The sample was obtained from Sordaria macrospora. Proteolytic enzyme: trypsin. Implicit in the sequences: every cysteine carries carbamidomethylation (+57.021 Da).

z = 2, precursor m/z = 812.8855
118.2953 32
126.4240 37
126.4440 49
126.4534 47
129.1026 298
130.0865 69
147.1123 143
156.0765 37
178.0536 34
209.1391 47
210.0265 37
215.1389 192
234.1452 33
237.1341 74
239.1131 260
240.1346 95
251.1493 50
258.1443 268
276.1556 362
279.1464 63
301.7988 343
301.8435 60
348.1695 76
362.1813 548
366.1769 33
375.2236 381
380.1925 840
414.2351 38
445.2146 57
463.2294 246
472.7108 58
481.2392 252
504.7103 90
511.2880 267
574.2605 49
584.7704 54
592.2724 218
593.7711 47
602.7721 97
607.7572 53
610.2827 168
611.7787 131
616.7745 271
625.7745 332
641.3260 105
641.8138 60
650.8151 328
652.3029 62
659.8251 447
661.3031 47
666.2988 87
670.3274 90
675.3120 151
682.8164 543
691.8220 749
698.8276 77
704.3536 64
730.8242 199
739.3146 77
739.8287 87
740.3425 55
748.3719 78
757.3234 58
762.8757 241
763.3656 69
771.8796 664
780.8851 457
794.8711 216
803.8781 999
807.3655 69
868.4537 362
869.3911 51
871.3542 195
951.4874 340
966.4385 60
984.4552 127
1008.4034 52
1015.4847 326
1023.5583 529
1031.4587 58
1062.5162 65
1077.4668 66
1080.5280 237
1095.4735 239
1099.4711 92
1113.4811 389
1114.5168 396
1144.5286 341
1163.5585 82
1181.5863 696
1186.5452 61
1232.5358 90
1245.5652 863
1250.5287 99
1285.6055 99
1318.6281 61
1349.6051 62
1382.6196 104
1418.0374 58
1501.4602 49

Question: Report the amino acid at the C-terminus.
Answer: That is lysine (K).

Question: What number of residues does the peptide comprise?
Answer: Its length is 14 residues.

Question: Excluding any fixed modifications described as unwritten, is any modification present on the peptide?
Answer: Yes. The peptide carries the following: oxidation on M6.

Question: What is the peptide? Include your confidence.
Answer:
1. EIHTEM(+15.99)GGLEHVEK (99%)

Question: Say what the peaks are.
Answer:
- y1-H2O, 129.10
- y1-NH3, 130.09
- y1, 147.11
- internal HV-CO, 209.14
- a2, 215.14
- internal HV, 237.13
- internal HT, 239.11
- internal IH, 251.15
- y2-H2O, 258.14
- y2, 276.16
- b3-H2O, 362.18
- internal EHV, 366.18
- y3, 375.22
- b3, 380.19
- b4-H2O, 463.23
- b4, 481.24
- b5-H2O, 592.27
- b5, 610.28
- b11-H2O++, 616.77
- b11++, 625.77
- y5, 641.33
- y12-CH4SO++, 659.83
- b12-H2O++, 666.30
- b12++, 675.31
- y12-H2O++, 682.82
- y12++, 691.82
- b13-H2O++, 730.82
- b6-H2O, 739.31
- b13++, 739.83
- y13++, 748.37
- b6, 757.32
- prec-CH4SO++, 780.89
- prec-H2O++, 803.88
- b8-CH4SO, 807.37
- y8, 868.45
- b8, 871.35
- y9-CH4SO, 951.49
- b9-H2O, 966.44
- b9, 984.46
- y9, 1015.48
- y10-CH4SO, 1080.53
- b10-H2O, 1095.47
- b10, 1113.48
- y10, 1144.53
- b11-CH4SO, 1186.55
- b11-H2O, 1232.54
- y11, 1245.57
- b11, 1250.53
- y12-CH4SO, 1318.63
- b12, 1349.61
- y12, 1382.62

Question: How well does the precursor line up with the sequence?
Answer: Compared with the calculated m/z (812.8854), the error amounts to +0.1 ppm.